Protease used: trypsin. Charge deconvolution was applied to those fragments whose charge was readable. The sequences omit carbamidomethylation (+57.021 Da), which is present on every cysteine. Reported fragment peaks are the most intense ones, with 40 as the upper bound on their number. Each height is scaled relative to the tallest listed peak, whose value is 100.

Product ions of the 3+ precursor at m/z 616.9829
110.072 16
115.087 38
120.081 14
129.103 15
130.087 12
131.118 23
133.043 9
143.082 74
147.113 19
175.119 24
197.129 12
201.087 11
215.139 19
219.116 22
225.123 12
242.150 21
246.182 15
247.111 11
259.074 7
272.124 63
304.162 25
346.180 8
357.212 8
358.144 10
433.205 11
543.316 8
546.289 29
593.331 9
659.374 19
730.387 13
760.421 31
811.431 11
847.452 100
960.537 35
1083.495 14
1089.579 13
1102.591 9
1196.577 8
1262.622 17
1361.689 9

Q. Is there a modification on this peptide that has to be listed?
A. Yes. Modification entry: oxidation on M3.

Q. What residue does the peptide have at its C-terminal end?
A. Lysine [K].

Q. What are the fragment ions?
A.
y1 147.113
y2 246.182
y5 593.331
y6 730.387
y10 1102.591
y11 1262.622
y12 1361.689
b2 242.150
y1-H2O 129.103
y1-NH3 130.087
y3-H2O 357.212
b2-NH3 225.123
int. M(ox)VV 346.180
imm(H) 110.072
imm(F) 120.081
imm(C(cam)) 133.043

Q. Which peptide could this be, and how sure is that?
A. LQM(ox)VVCSATLHAFEVK, probability 0.99